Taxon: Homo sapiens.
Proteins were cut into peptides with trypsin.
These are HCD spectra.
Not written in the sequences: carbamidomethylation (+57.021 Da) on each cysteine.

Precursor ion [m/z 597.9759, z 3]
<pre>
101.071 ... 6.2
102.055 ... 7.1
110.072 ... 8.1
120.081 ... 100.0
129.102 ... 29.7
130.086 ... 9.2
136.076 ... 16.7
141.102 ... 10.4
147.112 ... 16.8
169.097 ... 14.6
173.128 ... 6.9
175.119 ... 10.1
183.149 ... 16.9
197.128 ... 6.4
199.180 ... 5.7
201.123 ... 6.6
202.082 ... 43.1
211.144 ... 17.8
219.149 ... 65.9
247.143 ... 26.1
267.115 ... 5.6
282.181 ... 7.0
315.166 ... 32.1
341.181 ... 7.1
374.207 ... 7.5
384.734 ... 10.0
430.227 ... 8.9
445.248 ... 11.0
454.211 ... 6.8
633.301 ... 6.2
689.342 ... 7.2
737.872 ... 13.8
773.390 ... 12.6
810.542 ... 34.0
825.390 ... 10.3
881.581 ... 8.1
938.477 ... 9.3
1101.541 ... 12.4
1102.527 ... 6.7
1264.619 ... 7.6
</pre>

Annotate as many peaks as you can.
y1 +K = 147.112 | y3 +CF = 454.211 | y6 +NKE = 825.390 | y7 +I = 938.477 | y8 +Y = 1101.541 | y10^2 +LY = 689.342 | y11^2 +P = 737.872 | y12^2 +A = 773.390 | b2 +FV = 247.143 | y1-H2O = 129.102 | y1-NH3 = 130.086 | a2 = 219.149 | int(AP-CO) = 141.102 | int(AP) = 169.097 | int(PL-CO) = 183.149 | int(PL) = 211.144 | int(APL) = 282.181 | int(PLY) = 374.207 | immonium E = 102.055 | immonium F = 120.081 | immonium Y = 136.076

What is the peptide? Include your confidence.
FVAPLYYINKECFK (almost certain)

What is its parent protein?
Sulfate transporter (SLC26A2, P50443), residues 583 to 596.